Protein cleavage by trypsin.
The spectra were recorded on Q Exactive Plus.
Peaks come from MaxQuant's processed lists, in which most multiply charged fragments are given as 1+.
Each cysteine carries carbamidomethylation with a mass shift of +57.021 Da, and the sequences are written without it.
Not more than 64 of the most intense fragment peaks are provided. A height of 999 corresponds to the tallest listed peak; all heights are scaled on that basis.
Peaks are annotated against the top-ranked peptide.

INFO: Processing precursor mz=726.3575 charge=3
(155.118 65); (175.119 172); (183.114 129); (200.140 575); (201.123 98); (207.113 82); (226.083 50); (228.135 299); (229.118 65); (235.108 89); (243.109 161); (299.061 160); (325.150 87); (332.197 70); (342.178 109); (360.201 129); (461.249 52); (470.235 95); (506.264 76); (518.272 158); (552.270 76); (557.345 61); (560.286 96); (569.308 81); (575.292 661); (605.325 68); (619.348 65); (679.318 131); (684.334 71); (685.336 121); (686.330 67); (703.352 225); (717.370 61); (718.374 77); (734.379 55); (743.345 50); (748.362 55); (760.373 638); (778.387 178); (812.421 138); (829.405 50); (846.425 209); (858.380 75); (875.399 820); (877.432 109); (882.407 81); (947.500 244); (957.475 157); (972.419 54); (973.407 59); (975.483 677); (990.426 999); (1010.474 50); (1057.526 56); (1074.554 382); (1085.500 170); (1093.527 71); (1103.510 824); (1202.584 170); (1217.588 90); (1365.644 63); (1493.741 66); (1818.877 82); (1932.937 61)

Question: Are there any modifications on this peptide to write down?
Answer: Affirmative: deamidation on N12.

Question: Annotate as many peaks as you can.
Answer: y10 = 990.426, y11 = 1103.510, y9 = 875.399, y6 = 575.292, y8 = 760.373, a2 = 200.140, b9 = 1074.554, b2 = 228.135, y7 = 703.352, y1 = 175.119, y12 = 1202.584, y11-H2O = 1085.500, NQ internal = 243.109, y5 = 518.272, b8-H2O = 957.475, y3 = 360.201, y7-H2O = 685.336, b3 = 342.178, LD-CO internal = 201.123, b4 = 470.235, b3-NH3 = 325.150, y17-NH3 = 1818.877, b5 = 569.308, VDKY internal = 506.264, y9-NH3 = 858.380, b6 = 684.334, y7-NH3 = 686.330, y14 = 1493.741, LD internal = 229.118, y13 = 1365.644, y10-NH3 = 973.407, b9-NH3 = 1057.526, y10-H2O = 972.419, y4 = 461.249, y8-NH3 = 743.345

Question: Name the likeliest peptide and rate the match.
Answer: NLNQVDKYVLDN(+0.98)GQGGTGQR
Est. probability: 0.99
Also possible: none

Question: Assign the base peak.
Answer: The signal at m/z 990.426 is annotated y10: the last 10 residues (DNGQGGTGQR), charge 1+.

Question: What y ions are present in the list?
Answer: y1, y3, y4, y5, y6, y7, y8, y9, y10, y11, y12, y13 and y14.